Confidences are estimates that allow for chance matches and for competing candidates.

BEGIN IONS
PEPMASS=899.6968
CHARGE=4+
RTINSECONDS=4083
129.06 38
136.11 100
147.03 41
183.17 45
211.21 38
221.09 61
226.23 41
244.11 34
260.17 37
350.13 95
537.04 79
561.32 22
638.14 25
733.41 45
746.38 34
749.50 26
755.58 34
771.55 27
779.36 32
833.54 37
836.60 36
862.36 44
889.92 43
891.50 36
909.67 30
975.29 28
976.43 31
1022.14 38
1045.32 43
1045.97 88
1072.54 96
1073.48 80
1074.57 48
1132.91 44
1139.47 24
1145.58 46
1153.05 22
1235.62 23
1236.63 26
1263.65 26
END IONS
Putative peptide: YGEIAANNHLEDHNSLPKPLFYPLEGDTAEIK
Conf.: high, 90%
Modified residues: none
Chemical formula: C162H243N41O52
Error: -1.4 ppm
Matched intensity: 48%
Backbone bonds with an ion: 12 of 31
Peak annotations: 129.06 [y1-H2O] | 136.11 [immonium Y] | 147.03 [y1] | 221.09 [b2] | 260.17 [y2] | 350.13 [b3] | 561.32 [y5] | 733.41 [y7] | 833.54 [b15++] | 862.36 [y8] | 889.92 [b16++] | 909.67 [y16++] | 1045.32 [y28+++] | 1072.54 [y10] | 1073.48 [y10 M+1] | 1235.62 [y11]

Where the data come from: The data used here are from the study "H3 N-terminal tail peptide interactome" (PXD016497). The sample under study is from Xenopus laevis. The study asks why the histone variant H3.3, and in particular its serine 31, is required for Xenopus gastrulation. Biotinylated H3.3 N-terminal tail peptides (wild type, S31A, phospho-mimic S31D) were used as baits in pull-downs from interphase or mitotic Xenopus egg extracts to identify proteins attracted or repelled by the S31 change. Experimental condition: material: egg extract; extract: biotinylated H3.3 N-terminal tail peptide pull-down, streptavidin beads. Peptides were produced with trypsin as the protease. Note that the data were acquired on Orbitrap Fusion with HCD fragmentation. Fragment tolerance: 0.5 m/z.